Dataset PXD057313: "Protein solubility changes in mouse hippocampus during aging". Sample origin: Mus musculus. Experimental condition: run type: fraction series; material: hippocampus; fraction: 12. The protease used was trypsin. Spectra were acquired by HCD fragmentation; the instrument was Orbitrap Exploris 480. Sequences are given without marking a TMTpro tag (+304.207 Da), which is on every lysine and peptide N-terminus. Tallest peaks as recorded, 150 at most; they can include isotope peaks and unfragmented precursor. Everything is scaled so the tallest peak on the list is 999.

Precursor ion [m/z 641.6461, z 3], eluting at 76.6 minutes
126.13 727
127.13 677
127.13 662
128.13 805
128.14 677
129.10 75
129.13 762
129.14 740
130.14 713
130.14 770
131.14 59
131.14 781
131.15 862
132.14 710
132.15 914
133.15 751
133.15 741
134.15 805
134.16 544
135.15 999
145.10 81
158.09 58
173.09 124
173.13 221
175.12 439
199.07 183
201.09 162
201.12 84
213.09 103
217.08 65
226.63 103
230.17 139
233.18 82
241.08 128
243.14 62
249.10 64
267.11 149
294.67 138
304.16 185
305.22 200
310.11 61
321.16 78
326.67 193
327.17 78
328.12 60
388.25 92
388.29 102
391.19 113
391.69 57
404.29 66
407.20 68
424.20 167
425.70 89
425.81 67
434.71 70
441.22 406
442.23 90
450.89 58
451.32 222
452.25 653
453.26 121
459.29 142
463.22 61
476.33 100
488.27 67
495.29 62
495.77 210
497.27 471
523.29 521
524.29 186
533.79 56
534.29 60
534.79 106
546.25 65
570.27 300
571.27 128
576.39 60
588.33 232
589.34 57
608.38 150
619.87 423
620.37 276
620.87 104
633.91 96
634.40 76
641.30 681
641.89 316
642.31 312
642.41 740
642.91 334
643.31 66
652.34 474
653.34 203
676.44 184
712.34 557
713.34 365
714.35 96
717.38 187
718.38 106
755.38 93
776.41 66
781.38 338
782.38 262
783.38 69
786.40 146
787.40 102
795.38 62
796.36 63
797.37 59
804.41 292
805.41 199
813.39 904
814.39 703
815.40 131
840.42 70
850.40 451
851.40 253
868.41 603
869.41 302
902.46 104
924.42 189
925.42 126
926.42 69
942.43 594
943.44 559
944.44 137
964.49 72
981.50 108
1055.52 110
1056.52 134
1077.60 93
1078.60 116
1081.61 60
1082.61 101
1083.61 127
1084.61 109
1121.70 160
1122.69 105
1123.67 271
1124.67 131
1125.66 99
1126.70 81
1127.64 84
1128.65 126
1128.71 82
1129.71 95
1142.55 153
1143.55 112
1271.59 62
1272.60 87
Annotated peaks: y1 175.12, y2 304.16, y3 441.22, y4 570.27, y5²⁺ 321.16, y6 712.34, y7 813.39, y7²⁺ 407.20, y8 942.43, y9 1055.52, y10 1142.55, y11 1271.59, b1 452.25, b2 523.29, b3 652.34, b4 781.38, b5 868.41, b6 981.50, y1-NH3 158.09, y3-NH3 424.20, y7-H2O 795.38, y7-NH3 796.36, y8-H2O 924.42, b2-CH4SO 459.29, b3-CH4SO 588.33, b4-CH4SO 717.38, b5-CH4SO 804.41, b5-H2O 850.40, a2 495.29, a5 840.42, internal TA-CO 145.10, internal TA 173.09, internal SL-CO 173.13, internal ES-H2O 199.07, internal AE 201.09, internal SL 201.12, internal ES 217.08, internal LE 243.14, internal EH-H2O 249.10, internal EH 267.11, cleaved tag 305.22, tag reporter 126.13, tag reporter 127.13, tag reporter 127.13, tag reporter 128.13, tag reporter 128.14, tag reporter 129.13, tag reporter 129.14, tag reporter 130.14, tag reporter 130.14, tag reporter 131.14, tag reporter 131.14, tag reporter 131.15, tag reporter 132.14, tag reporter 132.15, tag reporter 133.15, tag reporter 133.15, tag reporter 134.15, tag reporter 134.16, tag reporter 135.15, y3+i 442.23, b1+i 453.26, b2+i 524.29, y4+i 571.27, b3-CH4SO+i 589.34, b3+i 653.34, y6+i 713.34, y6+2i 714.35, b4-CH4SO+i 718.38, b4+i 782.38, b4+2i 783.38, y7-NH3+i 797.37, b5-CH4SO+i 805.41, y7+i 814.39, y7+2i 815.40, b5-H2O+i 851.40, b5+i 869.41, y8-H2O+i 925.42, y8-H2O+2i 926.42, y8+i 943.44, y8+2i 944.44, y9+i 1056.52, y10+i 1143.55, y11+i 1272.60
Assignment: M(ox)AEESLETAAEHER
Assignment confidence: 0.99
Alternative assignments: none found
Formula: C72[13C]7H128N20[15N]2O31S; Bonds covered: 13 of 13; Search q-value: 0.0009; Taxon: Mus musculus; Residues whose order the peaks leave open: none